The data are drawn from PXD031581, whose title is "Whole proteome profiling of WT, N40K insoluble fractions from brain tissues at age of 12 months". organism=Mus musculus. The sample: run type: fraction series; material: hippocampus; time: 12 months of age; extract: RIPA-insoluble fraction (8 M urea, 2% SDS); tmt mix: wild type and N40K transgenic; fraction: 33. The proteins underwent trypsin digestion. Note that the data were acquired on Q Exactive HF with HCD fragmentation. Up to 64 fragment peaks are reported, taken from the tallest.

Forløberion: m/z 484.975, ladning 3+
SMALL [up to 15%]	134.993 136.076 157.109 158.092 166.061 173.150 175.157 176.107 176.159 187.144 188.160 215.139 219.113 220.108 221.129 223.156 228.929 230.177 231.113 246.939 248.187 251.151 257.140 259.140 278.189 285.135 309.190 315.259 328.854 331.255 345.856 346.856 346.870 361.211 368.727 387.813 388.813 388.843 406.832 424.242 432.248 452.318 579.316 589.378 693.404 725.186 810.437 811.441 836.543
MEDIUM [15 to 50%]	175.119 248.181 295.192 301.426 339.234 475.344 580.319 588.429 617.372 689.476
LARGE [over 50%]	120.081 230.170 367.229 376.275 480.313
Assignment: [TMT6plex]-HLHFTLVK[TMT6plex], confident
Monoisotopic mass: 1451.9018 Da
Intensity explained: 62%
Precursor neutral mass: 1451.903 Da
Residues whose order the peaks leave open: none
Fragment matches:
immonium F 120.081
int. TL-CO 187.144
int. TL 215.139
int. LH-CO 223.156
intact tag 230.170
int. LH 251.151
int. HF-CO 257.140
int. HF 285.135
b3²⁺ 309.190
a1 339.234
b1 367.229
y1 376.275
b5-H2O²⁺ 424.242
a2 452.318
y2 475.344
b2 480.313
y3 588.429
a3 589.378
b3 617.372
y4 689.476
y5 836.543